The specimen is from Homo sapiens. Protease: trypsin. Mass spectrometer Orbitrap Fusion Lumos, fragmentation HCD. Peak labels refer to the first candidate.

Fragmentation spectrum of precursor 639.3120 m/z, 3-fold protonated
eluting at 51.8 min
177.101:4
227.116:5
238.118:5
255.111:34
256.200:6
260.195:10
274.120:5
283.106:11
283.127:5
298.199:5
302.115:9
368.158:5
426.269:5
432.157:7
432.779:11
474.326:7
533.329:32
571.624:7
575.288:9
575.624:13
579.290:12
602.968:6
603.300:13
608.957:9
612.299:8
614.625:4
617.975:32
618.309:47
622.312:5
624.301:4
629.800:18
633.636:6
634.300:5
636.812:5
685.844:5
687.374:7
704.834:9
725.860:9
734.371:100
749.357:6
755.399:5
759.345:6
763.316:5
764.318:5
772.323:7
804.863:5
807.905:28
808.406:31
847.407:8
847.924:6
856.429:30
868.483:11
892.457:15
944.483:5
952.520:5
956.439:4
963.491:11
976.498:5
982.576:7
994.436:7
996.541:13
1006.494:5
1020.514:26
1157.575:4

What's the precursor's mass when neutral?
A neutral mass of 1914.914 Da follows from (m/z − 1.00728) × 3.

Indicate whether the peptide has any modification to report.
Yes. To report: carbamidomethylation on the N-terminus and oxidation on M1.

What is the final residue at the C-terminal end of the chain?
That is lysine (K).

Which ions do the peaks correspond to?
y2 (260.195), y4 (474.326), y8 (892.457), y9 (963.491), y10 (1020.514), y11 (1157.575), y11²⁺ (579.290), y13²⁺ (685.844), y14²⁺ (734.371), y15²⁺ (807.905), y16²⁺ (856.429), b2 (302.115), b6 (759.345), b14²⁺ (772.323), y14-NH3²⁺ (725.860), y16-NH3²⁺ (847.924), b2-CH4SO (238.118), b14-H2O²⁺ (763.316), a2 (274.120), prec-CH4SO³⁺ (617.975), prec-NH3³⁺ (633.636), prec-CH4SO³⁺+i (618.309), y15²⁺+i (808.406)

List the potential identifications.
(cam)-M(ox)PFPVNHGASSEDTLLK
Match confidence: very likely

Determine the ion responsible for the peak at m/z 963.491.
At m/z 963.491 the ion is y9, which denotes the last 9 residues (ASSEDTLLK), charge 1+.

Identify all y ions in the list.
y2, y4, y8, y9, y10, y11, y13, y14, y15 and y16.